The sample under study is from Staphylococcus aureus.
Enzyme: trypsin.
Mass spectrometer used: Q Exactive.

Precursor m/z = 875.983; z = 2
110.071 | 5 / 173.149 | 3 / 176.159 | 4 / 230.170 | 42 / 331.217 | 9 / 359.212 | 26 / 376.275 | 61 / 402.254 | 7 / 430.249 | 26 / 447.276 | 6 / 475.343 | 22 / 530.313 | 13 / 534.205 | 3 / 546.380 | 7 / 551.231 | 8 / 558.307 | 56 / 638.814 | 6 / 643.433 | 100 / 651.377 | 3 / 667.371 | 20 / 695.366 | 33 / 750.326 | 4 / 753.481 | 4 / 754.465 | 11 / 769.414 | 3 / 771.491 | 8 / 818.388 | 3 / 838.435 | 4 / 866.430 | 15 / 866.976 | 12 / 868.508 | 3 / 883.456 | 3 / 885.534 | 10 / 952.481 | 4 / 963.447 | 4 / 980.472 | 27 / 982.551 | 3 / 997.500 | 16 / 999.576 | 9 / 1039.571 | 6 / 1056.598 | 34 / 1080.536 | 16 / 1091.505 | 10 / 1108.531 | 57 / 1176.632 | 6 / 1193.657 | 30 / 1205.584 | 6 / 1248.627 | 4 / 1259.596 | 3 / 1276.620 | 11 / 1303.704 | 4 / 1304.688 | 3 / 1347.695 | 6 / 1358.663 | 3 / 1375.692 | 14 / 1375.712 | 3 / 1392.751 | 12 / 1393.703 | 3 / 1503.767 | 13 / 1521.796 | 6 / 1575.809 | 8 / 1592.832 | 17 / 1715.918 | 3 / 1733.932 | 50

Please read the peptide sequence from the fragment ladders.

In neutral form, the 2+ precursor at m/z 875.983 has a mass of 1749.951 Da.

y ladder, read from the C-terminal end, beginning with water plus a proton (19.018):
y1 376.275: +357.257 = K(+229.16)
y2 475.343: +99.068 = V
y3 546.380: +71.037 = A
y4 643.433: +97.053 = P
y5 771.491: +128.058 = Q
y6 885.534: +114.043 = N
y7 999.576: +114.042 = N
y8 1056.598: +57.022 = G
y9 1193.657: +137.059 = H
y11 1392.751: +199.094 = a mass that would fit A + Q
Last y ion to whole peptide (MH+): 358.21 = E with the terminal +229.16

b ions read from the N-terminal end; the starting point is a proton (1.007):
b1 359.212: +358.205 = E with the terminal +229.16
b2 430.249: +71.037 = A
b3 558.307: +128.058 = Q
b4 695.366: +137.059 = H
b6 866.430: +171.064 = a mass that would fit G + N
b7 980.472: +114.042 = N
b8 1108.531: +128.059 = Q
b9 1205.584: +97.053 = P
b10 1276.620: +71.036 = A
b11 1375.692: +99.072 = V
(MH+ - H2O) less the final b ion: 357.26 = K(+229.16)

The matched peptide reads [+229.1629]-EAQHGNNQPAVK[+229.1629] and has a calculated mass of 1749.953 Da.

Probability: 99%
Peak assignments: y1 +K[+229.1629] = 376.28 | y2 +V = 475.34 | y3 +A = 546.38 | y4 +P = 643.43 | y5 +Q = 771.49 | y6 +N = 885.53 | y7 +N = 999.58 | y8 +G = 1056.60 | y9 +H = 1193.66 | y11 +AQ = 1392.75 | b1 +[+229.1629]-E = 359.21 | b2 +A = 430.25 | b3 +Q = 558.31 | b4 +H = 695.37 | b6 +GN = 866.43 | b7 +N = 980.47 | b8 +Q = 1108.53 | b9 +P = 1205.58 | b10 +A = 1276.62 | b10^2 = 638.81 | b11 +V = 1375.69 | y5-NH3 = 754.47 | y6-NH3 = 868.51 | y7-NH3 = 982.55 | y8-NH3 = 1039.57 | y9-NH3 = 1176.63 | y10-NH3 = 1304.69 | b7-NH3 = 963.45 | b8-NH3 = 1091.51 | b10-NH3 = 1259.60 | b11-NH3 = 1358.66 | a1 = 331.22 | a2 = 402.25 | a3 = 530.31 | a4 = 667.37 | a6 = 838.44 | a7 = 952.48 | a8 = 1080.54 | a10 = 1248.63 | a11 = 1347.70 | prec-H2O^2 = 866.98 | imm H = 110.07 | intact tag = 230.17